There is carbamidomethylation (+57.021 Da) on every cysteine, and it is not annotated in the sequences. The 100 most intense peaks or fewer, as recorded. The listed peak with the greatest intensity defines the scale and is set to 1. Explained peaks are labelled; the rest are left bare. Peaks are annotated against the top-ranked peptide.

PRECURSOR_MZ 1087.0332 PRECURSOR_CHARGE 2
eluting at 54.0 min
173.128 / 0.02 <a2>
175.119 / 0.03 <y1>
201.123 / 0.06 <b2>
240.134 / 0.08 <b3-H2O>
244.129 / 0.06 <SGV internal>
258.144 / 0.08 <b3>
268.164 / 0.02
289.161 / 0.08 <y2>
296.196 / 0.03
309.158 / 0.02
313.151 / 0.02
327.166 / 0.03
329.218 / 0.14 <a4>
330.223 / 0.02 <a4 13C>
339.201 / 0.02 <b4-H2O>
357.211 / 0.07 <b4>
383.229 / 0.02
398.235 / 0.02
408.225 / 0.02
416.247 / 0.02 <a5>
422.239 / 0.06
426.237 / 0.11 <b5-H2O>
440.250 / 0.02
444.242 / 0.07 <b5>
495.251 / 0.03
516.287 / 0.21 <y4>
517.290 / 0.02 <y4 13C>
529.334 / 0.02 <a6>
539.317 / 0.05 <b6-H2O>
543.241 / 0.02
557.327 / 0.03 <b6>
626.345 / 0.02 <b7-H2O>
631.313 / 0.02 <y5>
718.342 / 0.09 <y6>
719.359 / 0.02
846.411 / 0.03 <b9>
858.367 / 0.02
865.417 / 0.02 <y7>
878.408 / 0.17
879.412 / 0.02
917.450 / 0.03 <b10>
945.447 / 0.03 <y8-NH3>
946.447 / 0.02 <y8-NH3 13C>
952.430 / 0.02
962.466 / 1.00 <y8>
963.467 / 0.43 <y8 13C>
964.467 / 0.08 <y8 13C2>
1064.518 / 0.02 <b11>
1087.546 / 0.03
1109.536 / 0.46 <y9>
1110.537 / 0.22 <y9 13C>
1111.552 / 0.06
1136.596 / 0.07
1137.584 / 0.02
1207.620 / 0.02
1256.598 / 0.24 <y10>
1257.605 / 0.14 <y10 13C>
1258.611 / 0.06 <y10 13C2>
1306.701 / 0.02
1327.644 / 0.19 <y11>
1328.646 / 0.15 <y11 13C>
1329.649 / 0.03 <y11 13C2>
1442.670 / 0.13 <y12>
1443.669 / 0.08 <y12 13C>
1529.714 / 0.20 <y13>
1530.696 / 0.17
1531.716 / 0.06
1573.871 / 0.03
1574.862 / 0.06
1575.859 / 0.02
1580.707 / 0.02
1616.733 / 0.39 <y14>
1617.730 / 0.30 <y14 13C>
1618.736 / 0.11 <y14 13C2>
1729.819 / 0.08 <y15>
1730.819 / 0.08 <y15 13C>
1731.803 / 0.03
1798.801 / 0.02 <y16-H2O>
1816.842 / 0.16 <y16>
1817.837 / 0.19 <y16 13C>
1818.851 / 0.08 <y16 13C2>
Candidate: LSGVSLSSDAFFPFSDNINR (very high)
Molecular formula: C97H145N25O32
Calculated mass: 2172.0487 Da
Error: +1.4 ppm
Intensity explained: 84%
Observed mass: 2172.052 Da

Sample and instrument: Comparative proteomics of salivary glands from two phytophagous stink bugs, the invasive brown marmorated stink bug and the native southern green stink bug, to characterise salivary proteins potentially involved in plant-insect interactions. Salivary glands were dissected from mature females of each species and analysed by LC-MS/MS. Conditions of this sample: material: salivary glands (mature females); extract: soluble protein, trypsin digest. Digested with trypsin. MS/MS acquired on Q Exactive Plus.